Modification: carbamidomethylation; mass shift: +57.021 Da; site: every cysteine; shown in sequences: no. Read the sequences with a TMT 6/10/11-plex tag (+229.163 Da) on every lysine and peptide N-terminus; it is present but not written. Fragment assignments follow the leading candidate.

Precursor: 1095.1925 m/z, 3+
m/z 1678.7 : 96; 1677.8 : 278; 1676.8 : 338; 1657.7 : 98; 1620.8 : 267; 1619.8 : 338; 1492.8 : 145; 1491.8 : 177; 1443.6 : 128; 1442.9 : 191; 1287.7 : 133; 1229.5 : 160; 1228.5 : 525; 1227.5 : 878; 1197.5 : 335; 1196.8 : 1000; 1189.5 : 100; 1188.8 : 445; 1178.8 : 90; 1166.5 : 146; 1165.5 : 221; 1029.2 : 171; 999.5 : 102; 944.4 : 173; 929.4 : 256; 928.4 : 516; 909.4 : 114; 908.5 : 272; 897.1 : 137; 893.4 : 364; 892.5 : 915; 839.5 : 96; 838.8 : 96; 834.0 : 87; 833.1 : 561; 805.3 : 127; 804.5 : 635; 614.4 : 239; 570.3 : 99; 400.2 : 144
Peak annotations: 400.2 = b2, 570.3 = b4, 614.4 = y6 or y13 2+, 804.5 = y17 2+, 833.1 = y18 2+, 838.8 = b16 2+, 892.5 = b8, 893.4 = b8 isotope, 897.1 = y19 2+, 928.4 = y10, 929.4 = y10 isotope, 1029.2 = b20 2+, 1178.8 = b23 2+, 1196.8 = y25 2+, 1227.5 = y13, 1228.5 = y13 isotope, 1287.7 = b12, 1442.9 = y31 2+, 1491.8 = b14, 1492.8 = b14 isotope, 1619.8 = b15, 1620.8 = b15 isotope, 1676.8 = b16, 1677.8 = b16 isotope
Candidate: GLP(+15.99)GPPGAP(+15.99)GPQGFQGPPGEP(+15.99)GEP(+15.99)GGSGPMGPR, probability 30%
Precursor neutral mass: 3282.556 Da

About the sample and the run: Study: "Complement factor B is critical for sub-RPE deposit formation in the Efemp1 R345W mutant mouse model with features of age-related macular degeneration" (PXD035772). Biological source: Mus musculus. Proteolysis: trypsin. For these measurements the instrument was Orbitrap Fusion Lumos and fragmentation was done by CID. Fragment m/z values are accurate only to about 0.5.